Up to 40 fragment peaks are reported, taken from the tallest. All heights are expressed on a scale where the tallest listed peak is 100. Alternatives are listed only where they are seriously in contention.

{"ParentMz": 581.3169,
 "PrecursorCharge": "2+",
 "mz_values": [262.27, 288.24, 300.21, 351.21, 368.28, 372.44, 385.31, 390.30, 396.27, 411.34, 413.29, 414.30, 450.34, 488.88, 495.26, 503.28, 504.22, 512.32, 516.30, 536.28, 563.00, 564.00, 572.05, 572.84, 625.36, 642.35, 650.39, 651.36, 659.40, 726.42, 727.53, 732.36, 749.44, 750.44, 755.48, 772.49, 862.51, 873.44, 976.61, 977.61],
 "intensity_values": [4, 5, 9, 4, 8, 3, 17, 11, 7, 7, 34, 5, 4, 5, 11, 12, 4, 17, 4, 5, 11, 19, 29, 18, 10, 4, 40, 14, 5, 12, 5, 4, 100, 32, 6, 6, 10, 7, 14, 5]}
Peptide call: ANNIVFLQDK
Confidence in the match: firm, 99%
Elemental formula: C52H84N14O16
Measured neutral mass: 1160.619 Da
Fragment matches: 262.27 y2 | 300.21 b3 | 385.31 a4 | 390.30 y3 | 396.27 b4-NH3 | 413.29 b4 | 414.30 b4 isotope | 488.88 y8(2+) | 495.26 b5-NH3 | 503.28 y4 | 504.22 y4 isotope | 512.32 b5 | 642.35 b6-NH3 | 650.39 y5 | 651.36 y5 isotope | 659.40 b6 | 732.36 y6-NH3 | 749.44 y6 | 750.44 y6 isotope | 755.48 b7-NH3 | 772.49 b7 | 862.51 y7 | 976.61 y8 | 977.61 y8 isotope

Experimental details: The study's record names Bathymodiolus thermophilus and Bathymodiolus azoricus. For digestion, trypsin was used. The fragment scans are low resolution (about ±0.5 m/z).